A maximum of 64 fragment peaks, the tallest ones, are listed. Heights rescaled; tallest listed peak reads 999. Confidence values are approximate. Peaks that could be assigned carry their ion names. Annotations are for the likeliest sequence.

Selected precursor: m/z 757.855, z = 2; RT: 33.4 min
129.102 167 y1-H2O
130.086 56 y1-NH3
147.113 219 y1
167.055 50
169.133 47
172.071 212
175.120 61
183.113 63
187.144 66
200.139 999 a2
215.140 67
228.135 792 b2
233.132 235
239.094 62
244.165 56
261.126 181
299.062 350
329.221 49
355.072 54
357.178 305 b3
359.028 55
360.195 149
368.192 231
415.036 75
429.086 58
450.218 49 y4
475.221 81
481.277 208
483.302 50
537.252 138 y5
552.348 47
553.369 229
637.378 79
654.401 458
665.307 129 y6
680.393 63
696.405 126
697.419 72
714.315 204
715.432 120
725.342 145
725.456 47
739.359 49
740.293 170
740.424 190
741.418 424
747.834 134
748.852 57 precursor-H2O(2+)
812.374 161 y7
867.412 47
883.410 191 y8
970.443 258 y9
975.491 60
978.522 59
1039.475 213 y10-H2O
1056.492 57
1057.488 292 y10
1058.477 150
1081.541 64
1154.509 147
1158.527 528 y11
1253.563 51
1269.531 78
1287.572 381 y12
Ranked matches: {"NLETSSAFQSSSQ[Deamidated]K": "99%"}
PTMs: deamidation on Q13; Molecular formula: C62H99N17O27; Intensity explained: 46%; Bonds covered: 10 of 13; Protein: Zinc finger protein 281 (ZNF281, Q9Y2X9); Organism: Homo sapiens; Precursor neutral mass: 1513.695 Da; Residues whose order the peaks leave open: N1-L2, S11-Q13

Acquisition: The sample was taken from Homo sapiens. Digestion of the proteins employed trypsin. Method used for fragmentation: HCD.